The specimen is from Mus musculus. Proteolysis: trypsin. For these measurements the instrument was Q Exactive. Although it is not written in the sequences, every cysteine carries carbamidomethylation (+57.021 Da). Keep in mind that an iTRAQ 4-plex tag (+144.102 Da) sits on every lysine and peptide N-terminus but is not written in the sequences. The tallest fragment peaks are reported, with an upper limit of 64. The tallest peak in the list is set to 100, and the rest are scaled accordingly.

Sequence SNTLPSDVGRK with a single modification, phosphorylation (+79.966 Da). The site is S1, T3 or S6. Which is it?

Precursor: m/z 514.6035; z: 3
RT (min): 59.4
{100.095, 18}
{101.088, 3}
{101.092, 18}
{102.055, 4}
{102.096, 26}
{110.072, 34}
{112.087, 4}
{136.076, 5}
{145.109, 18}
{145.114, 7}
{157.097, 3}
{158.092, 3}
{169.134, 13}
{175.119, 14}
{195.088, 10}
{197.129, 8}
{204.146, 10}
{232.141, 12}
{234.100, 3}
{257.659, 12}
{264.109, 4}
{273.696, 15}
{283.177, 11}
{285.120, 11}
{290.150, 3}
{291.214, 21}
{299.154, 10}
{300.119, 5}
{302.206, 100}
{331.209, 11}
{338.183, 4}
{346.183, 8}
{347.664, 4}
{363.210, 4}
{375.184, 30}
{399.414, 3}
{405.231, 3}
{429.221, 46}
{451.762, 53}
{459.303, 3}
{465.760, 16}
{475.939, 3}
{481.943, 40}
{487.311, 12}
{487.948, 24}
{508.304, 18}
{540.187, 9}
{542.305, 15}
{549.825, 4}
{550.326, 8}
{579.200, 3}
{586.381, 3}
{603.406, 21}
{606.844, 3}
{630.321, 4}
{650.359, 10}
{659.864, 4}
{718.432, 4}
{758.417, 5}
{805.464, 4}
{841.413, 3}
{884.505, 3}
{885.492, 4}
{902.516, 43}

T3 fits b1 at 232.141 and b2 at 346.183; the alternative, S1, fails to. Judged by y7 2+ at 451.762, y8 2+ at 508.304 and y7 at 902.516, the fit is to T3 and not to S6. SNT(+79.97)LPSDVGRK, modified at T3.

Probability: 99%
Interpreted peaks: 291.214 -> y1 +K, 603.406 -> y4 +VGR, 302.206 -> y4 2+, 718.432 -> y5 +D, 805.464 -> y6 +S, 902.516 -> y7 +P, 451.762 -> y7 2+, 508.304 -> y8 2+ +L, 232.141 -> b1 +S, 346.183 -> b2 +N, 487.311 -> y3-NH3, 586.381 -> y4-NH3, 884.505 -> y7-H2O, 885.492 -> y7-NH3, 549.825 -> y9-H3PO4 2+, 606.844 -> y10-H3PO4 2+, 429.221 -> b3-H3PO4, 542.305 -> b4-H3PO4, 841.413 -> b7-H3PO4, 204.146 -> a1, 481.943 -> prec-H3PO4 3+, 157.097 -> internal VG, 300.119 -> internal PSD, 112.087 -> imm(R-NH3), 145.109 -> tag ion